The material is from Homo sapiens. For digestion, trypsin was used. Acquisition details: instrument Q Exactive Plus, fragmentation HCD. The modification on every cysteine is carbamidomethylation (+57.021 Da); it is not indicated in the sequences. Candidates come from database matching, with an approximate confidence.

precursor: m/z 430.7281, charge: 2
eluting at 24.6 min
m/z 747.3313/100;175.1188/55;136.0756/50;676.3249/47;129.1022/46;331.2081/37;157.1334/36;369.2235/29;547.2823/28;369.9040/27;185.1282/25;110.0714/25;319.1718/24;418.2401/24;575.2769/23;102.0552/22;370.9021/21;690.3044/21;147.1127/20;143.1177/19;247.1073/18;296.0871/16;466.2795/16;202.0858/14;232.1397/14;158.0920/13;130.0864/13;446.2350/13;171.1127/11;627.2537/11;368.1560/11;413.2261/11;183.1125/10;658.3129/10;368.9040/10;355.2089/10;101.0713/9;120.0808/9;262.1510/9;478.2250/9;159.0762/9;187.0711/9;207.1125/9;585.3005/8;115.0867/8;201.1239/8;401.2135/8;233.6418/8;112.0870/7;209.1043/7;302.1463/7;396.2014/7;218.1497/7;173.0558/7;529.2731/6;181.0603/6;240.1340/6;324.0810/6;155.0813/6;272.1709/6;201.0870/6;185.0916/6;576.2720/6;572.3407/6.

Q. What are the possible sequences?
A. LAEEVSGR
How sure: 0.99

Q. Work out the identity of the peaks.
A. 175.12 [y1+]; 676.32 [y6+]; 157.13 [a2+]; 547.28 [y5+]; 185.13 [b2+]; 319.17 [y3+]; 418.24 [y4+]; 102.06 [imm. E]; 232.14 [y2+]; 158.09 [y1-NH3+]; 658.31 [y6-H2O+]; 401.21 [y4-NH3+]; 112.09 [imm. R-NH3]; 302.15 [y3-NH3+]; 529.27 [y5-H2O+]

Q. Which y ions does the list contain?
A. y1, y2, y3, y4, y5 and y6.

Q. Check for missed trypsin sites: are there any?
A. None were missed.

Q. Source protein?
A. Immunoglobulin superfamily member 3 (IGSF3, O75054), residues 798 to 805.